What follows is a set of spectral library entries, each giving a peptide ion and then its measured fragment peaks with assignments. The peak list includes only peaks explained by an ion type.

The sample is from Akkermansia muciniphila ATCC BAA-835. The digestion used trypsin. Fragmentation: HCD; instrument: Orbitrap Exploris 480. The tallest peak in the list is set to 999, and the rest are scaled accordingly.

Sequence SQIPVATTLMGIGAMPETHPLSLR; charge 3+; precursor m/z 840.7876
m=104.0529 i=74 = imm M
m=110.0710 i=89 = imm H
m=169.1335 i=122 = internal PV-CO
m=175.1194 i=90 = y1
m=197.1285 i=84 = internal PV
m=216.0978 i=999 = b2
m=228.1336 i=99 = internal GIG
m=268.1661 i=86 = internal PVA
m=329.1813 i=134 = b3
m=369.2145 i=64 = internal PVAT
m=525.2916 i=154 = y9++
m=583.3477 i=67 = internal PVATTL
m=585.3737 i=202 = y5
m=654.8345 i=66 = y12++
m=731.3931 i=55 = y21+++
m=739.8944 i=67 = y14++
m=962.9939 i=52 = y18++
m=998.5248 i=85 = y19++
m=1049.5729 i=452 = y9
m=1087.5802 i=49 = y21-H2O++
m=1096.5853 i=298 = y21++
m=1180.6124 i=138 = y10
m=1251.6525 i=91 = y11
m=1308.6725 i=334 = y12
m=1478.7789 i=169 = y14
m=1609.8179 i=74 = y15
P(correct): 90%

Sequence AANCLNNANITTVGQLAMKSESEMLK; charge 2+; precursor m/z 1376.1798
m=360.1331 i=278 = b4
m=391.2365 i=217 = y3
m=473.2126 i=207 = b5
m=587.2566 i=204 = b6
m=607.3110 i=341 = y5
m=684.2818 i=355 = b7-NH3
m=701.3019 i=315 = b7
m=736.3588 i=238 = y6
m=755.3132 i=469 = b8-NH3
m=772.3403 i=384 = b8
m=823.3872 i=778 = y7
m=869.3542 i=295 = b9-NH3
m=886.3821 i=306 = b9
m=951.4757 i=385 = y8
m=982.4482 i=359 = b10-NH3
m=999.4703 i=573 = b10
m=1082.5238 i=455 = y9
m=1083.5276 i=463 = y9 isotope
m=1153.5646 i=534 = y10
m=1266.6329 i=285 = y11
m=1367.6765 i=962 = precursor-NH3++
m=1451.7222 i=999 = y13
m=1550.7865 i=256 = y14
m=1651.8330 i=203 = y15
m=1752.8981 i=447 = y16
P(correct): 99%

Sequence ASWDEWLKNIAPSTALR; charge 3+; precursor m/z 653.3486
m=102.0552 i=98 = imm E
m=131.0818 i=58 = a2
m=159.0769 i=48 = b2
m=159.0910 i=149 = imm W
m=175.1191 i=123 = y1
m=322.6901 i=178 = y6++
m=431.1598 i=59 = internal WDE
m=460.2899 i=50 = y4
m=622.3097 i=68 = b10++
m=627.3439 i=50 = y6-NH3
m=644.3738 i=999 = y6
m=685.4093 i=46 = y12++
m=706.3494 i=70 = b12++
m=715.4101 i=245 = y7
m=828.4967 i=52 = y8
m=888.3976 i=49 = b7
m=900.4605 i=58 = y15++
m=942.5336 i=74 = y9
m=1130.5209 i=177 = b9
P(correct): 90%

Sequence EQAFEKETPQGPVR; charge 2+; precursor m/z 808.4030
m=120.0805 i=40 = imm F
m=175.1184 i=138 = y1
m=200.1014 i=37 = internal QA
m=240.0972 i=164 = b2-H2O
m=258.1075 i=135 = b2
m=277.1178 i=50 = internal FE
m=311.1353 i=222 = b3-H2O
m=329.1453 i=199 = b3
m=348.1541 i=67 = internal AFE
m=428.2594 i=74 = y4
m=448.2183 i=48 = a4
m=458.1998 i=69 = b4-H2O
m=476.2112 i=90 = b4
m=506.2871 i=74 = y9++
m=570.8015 i=34 = y10++
m=587.2463 i=29 = b5-H2O
m=605.2543 i=55 = b5
m=635.3409 i=34 = y11-H2O++
m=644.3393 i=160 = y11++
m=653.3728 i=427 = y6
m=679.8539 i=313 = y12++
m=734.8755 i=34 = y13-H2O++
m=735.3766 i=74 = y13-NH3++
m=743.8844 i=106 = y13++
m=754.4225 i=339 = y7
m=799.4013 i=999 = precursor-H2O++
m=844.3845 i=63 = b7-H2O
m=862.3877 i=67 = b7
m=883.4648 i=419 = y8
m=945.4251 i=57 = b8-H2O
m=963.4347 i=107 = b8
m=1011.5612 i=406 = y9
m=1122.5822 i=42 = y10-H2O
m=1140.5994 i=340 = y10
m=1287.6697 i=173 = y11
m=1358.6952 i=128 = y12
P(correct): 90%